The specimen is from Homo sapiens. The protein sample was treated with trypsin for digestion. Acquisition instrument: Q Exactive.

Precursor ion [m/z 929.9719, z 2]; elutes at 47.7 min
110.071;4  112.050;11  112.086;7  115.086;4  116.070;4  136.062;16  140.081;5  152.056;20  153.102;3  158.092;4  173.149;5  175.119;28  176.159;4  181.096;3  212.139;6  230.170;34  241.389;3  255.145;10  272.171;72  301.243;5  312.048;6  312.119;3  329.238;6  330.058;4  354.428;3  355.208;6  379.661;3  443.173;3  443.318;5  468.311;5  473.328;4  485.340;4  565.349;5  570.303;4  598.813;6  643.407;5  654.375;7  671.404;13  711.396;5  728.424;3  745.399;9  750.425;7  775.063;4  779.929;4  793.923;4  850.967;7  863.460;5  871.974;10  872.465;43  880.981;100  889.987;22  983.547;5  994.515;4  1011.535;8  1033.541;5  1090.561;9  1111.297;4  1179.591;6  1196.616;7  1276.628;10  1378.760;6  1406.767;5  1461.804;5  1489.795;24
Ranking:
#1 [TMT6plex]-VRGEGPGEAGGPLT[Phospho]PR: 0.99
Formula: C73[13C]4H129N23[15N]O27P
Calculated mass: 1857.9301 Da
Mass error: -0.5 ppm
Intensity explained: 65%
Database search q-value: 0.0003
Taxon: Homo sapiens
Order not shown by the fragments: G3-E4, P6-E8, A9-G10, P12-L13
Peaks accounted for:
mz,ion
112.09,immonium R-NH3
158.09,y(1)-NH3
175.12,y(1)
230.17,intact tag
255.15,y(2)-NH3
272.17,y(2)
301.24,a(1)
329.24,b(1)
355.21,y(3)-H3PO4
468.31,b(2)-NH3
485.34,b(2)
565.35,y(5)-H3PO4
570.30,b(10)++
598.81,b(11)++
643.41,a(4)
654.38,b(4)-NH3
671.40,b(4)
711.40,b(5)-NH3
728.42,b(5)
745.40,b(14)-H3PO4++
750.43,y(8)-H3PO4
793.92,b(15)-H3PO4++
880.98,parent-H3PO4++
983.55,a(8)
994.52,b(8)-NH3
1011.54,b(8)
1033.54,y(11)-H3PO4
1090.56,y(12)-H3PO4
1179.59,b(11)-NH3
1196.62,b(11)
1378.76,a(13)
1406.77,b(13)
1489.80,b(14)-H3PO4